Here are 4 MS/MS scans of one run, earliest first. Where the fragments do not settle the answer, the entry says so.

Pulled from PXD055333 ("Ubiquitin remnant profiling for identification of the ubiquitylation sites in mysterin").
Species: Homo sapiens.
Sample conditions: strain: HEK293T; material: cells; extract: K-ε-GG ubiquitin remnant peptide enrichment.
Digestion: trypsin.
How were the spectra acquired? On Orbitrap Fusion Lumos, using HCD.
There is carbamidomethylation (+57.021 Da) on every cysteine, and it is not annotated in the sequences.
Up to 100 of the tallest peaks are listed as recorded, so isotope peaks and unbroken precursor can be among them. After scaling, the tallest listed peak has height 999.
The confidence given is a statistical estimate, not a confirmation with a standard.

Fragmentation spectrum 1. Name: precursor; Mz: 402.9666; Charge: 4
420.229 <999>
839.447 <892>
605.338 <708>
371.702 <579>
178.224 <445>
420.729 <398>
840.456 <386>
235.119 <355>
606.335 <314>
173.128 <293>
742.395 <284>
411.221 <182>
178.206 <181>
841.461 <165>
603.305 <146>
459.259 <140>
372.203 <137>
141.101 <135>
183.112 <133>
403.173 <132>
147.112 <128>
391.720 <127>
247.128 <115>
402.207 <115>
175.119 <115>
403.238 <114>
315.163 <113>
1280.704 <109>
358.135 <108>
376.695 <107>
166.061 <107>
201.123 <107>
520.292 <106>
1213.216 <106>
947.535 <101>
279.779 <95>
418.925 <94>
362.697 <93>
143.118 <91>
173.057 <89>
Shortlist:
  GAVDGGLSIPHSTK[+114.0429]R [probable, 90%]
Precursor mass error: -0.4 ppm; Neutral mass: 1607.837 Da; Order not fixed by the main ion series: G1-L7, S8-I9, S12-K14
Labelled peaks: y1 = 175.119; y4 = 605.338; y5 = 742.395; y5++ = 371.702; y6 = 839.447; y6++ = 420.229; y8++ = 520.292; y5-H2O++ = 362.697; y6-H2O++ = 411.221; int(DG) = 173.057; int(LS-CO) = 173.128; int(LS-H2O) = 183.112; int(LS) = 201.123; int(PH) = 235.119; y5++ 13C = 372.203; y6++ 13C = 420.729; y6 13C = 840.456; y6 13C2 = 841.461

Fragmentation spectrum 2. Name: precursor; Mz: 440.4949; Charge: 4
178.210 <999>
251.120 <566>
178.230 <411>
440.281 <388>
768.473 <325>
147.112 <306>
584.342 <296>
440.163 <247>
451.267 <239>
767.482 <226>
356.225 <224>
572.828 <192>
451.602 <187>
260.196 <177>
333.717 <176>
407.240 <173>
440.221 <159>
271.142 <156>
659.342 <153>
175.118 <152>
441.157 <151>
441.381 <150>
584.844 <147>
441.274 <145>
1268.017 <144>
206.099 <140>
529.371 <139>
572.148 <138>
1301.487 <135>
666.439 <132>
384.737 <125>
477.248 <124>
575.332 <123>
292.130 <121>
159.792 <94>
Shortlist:
  MFAK[+114.0429]GTEITHAVVIK [probable, 90%]
Precursor mass error: +0.4 ppm; Neutral mass: 1757.950 Da; Order not fixed by the main ion series: M1-K4, G5-I8, A11-V13
Labelled peaks: y1 = 147.112; y2 = 260.196; y5 = 529.371; y6 = 666.439; y6++ = 333.717; y7 = 767.482; y11++ = 584.342; y11-H2O++ = 575.332; a2 = 251.120; int(HAVV) = 407.240; y11++ 13C = 584.844

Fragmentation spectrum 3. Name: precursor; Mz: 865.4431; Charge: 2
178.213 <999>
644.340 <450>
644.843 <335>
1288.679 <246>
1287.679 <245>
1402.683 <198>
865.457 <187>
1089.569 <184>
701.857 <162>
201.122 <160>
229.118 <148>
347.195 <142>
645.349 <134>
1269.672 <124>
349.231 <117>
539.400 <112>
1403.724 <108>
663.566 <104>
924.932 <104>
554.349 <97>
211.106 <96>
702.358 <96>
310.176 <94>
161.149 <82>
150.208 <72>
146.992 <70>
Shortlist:
  EVVDPTK[+114.0429]CNLLAEK [probable, 90%]
Precursor mass error: +0.0 ppm; Neutral mass: 1728.872 Da; Order not fixed by the main ion series: E1-V2, P5-T6, K7-L11, A12-K14
Labelled peaks: y3 = 347.195; y8 = 1089.569; y10 = 1287.679; y10++ = 644.340; y11 = 1402.683; y11++ = 701.857; b2 = 229.118; y10-H2O = 1269.672; b2-H2O = 211.106; b3-H2O = 310.176; a2 = 201.122; y10++ 13C = 644.843; y10++ 13C2 = 645.349; y11++ 13C = 702.358; y10 13C = 1288.679

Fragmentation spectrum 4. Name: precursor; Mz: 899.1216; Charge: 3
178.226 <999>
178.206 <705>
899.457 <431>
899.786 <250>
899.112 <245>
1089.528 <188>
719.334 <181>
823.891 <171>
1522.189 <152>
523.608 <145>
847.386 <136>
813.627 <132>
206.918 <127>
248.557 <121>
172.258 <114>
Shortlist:
  MRLESLSYQLSGLQK[+114.0429]QASAAEDR [possible, 60%]
  something unlisted [possible, 40%]
Neutral mass: 2694.343 Da
Labelled peaks: y7 = 719.334; y8 = 847.386; y9 = 1089.528